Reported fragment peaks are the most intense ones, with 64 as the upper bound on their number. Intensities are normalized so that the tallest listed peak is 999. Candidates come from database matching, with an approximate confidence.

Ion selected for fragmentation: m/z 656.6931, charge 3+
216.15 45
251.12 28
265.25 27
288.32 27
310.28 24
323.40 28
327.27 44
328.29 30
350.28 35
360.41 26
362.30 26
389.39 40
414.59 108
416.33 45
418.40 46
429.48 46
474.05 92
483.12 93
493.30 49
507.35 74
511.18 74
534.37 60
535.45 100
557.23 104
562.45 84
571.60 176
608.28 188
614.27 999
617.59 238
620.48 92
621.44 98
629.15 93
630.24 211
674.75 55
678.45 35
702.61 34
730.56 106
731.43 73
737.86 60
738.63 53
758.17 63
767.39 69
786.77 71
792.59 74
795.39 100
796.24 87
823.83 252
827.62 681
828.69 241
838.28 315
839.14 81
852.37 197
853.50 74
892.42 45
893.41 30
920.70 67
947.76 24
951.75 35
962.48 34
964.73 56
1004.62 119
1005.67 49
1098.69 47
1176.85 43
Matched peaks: no assignments
Leading candidate: no reliable match
Precursor neutral mass: 1967.057 Da

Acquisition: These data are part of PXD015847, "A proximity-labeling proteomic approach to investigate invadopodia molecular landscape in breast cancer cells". Species sampled: Homo sapiens. Sample conditions: strain: MDA-MB-231; material: cells; extract: avidin pulldown of biotinylated proteins. Enzyme: trypsin. The instrument in this experiment was LTQ Orbitrap Velos. Fragment m/z values are accurate only to about 0.5.